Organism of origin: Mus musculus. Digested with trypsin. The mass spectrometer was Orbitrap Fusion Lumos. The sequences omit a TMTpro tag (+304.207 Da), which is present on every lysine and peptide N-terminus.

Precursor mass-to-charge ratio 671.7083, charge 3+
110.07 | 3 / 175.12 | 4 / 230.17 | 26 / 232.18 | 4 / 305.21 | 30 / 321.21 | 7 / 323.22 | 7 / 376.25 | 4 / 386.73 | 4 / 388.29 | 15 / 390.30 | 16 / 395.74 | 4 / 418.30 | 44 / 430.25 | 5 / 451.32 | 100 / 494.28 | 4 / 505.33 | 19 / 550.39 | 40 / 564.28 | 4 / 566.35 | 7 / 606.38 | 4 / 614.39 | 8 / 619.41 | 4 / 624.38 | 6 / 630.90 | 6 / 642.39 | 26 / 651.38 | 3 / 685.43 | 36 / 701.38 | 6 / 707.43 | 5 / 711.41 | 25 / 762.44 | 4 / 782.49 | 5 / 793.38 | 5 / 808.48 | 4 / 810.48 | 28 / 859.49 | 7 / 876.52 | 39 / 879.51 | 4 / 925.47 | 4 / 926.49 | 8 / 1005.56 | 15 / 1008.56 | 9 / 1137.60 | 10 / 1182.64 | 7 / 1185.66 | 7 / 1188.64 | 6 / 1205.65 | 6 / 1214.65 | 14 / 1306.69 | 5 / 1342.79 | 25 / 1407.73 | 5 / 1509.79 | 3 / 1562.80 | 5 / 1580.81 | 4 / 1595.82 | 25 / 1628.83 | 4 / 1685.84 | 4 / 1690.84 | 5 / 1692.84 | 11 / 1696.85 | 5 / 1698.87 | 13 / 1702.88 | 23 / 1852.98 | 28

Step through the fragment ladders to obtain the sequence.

Converting the precursor at m/z 671.7083 (3+) to neutral mass gives 2012.103 Da.

y ions read from the C-terminal end; the starting point is water plus a proton (19.018):
y1 451.32: +432.30 = K(+304.21)
y2 566.35: +115.03 = D
y? 876.52: +310.17 = residues left unassigned
y? 1005.56: +129.04 = E
y? 1205.65: +200.09 = possibly A + E
y? 1306.69: +101.04 = T
y? 1407.73: +101.04 = T
y? 1595.82: +188.09 = possibly S + T
Subtract the last y ion from the whole peptide (MH+): 417.29 = L/I with the terminal +304.21

b series | from N-terminus | start H+ (1.007):
b1 418.30: +417.29 = L/I with the terminal +304.21
b2 505.33: +87.03 = S
b3 606.38: +101.05 = T
b4 707.43: +101.05 = T
b5 808.48: +101.05 = T
b6 879.51: +71.03 = A
b7 1008.56: +129.05 = E
b8 1137.60: +129.04 = E
b? 1562.80: +425.20 = residues left unassigned
Taking water and the last b ion from MH+ leaves 432.30 = K(+304.21)

Putting the steps together: LSTTTAEE{310.17}DK. This is not a full sequence. I and L are not distinguished.

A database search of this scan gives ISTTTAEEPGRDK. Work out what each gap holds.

310.17 = PGR (calculated 310.175)
Calculated mass 2012.104 Da; observed 2012.103 Da.

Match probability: 99%
Matched peaks: 451.32 y1; 418.30 b1; 876.52 y5; 305.21 tag ion; 1595.82 y12; 505.33 b2; 390.30 a1; 1005.56 y6; 1137.60 b8; 1008.56 b7; 566.35 y2; 859.49 y5-NH3; 1205.65 y8; 430.25 y5-NH3^2+; 1407.73 y10; 1306.69 y9; 707.43 b4; 1562.80 b12; 762.44 y4-NH3; 879.51 b6; 808.48 b5; 494.28 y6-H2O^2+; 606.38 b3